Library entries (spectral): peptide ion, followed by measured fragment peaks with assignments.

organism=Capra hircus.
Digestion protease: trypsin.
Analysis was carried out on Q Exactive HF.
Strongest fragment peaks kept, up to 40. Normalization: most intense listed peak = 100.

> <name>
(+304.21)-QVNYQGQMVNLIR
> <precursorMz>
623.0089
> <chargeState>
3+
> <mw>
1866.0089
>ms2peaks
101.071 : 25 <immonium Q>
104.053 : 9 <immonium M>
136.076 : 94 <immonium Y>
145.101 : 6
147.109 : 9
153.108 : 26
169.061 : 6
175.119 : 30 <y1>
181.098 : 6
186.087 : 16 <internal-QG>
200.140 : 7 <internal-NL-CO>
201.181 : 7
214.119 : 15 <internal-VN>
217.138 : 7
219.192 : 7
228.135 : 6 <internal-NL>
250.120 : 6
271.177 : 6 <y2-NH3>
288.204 : 8 <y2>
292.129 : 6 <internal-YQ>
297.120 : 9
305.208 : 9
345.160 : 10 <internal-MVN>
401.287 : 6 <y3>
405.284 : 6
433.267 : 100 <b1>
498.305 : 6 <y4-NH3>
504.342 : 7 <a2>
515.329 : 20 <y4>
532.336 : 30 <b2>
614.399 : 24 <y5>
646.379 : 54 <b3>
745.439 : 22 <y6>
781.449 : 7 <a4>
809.441 : 8 <b4>
873.496 : 8 <y7>
913.492 : 6 <y8-NH3>
930.519 : 37 <y8>
1041.545 : 7 <y9-NH3>
1058.575 : 7 <y9>
$$$$
Chance of being right: 0.99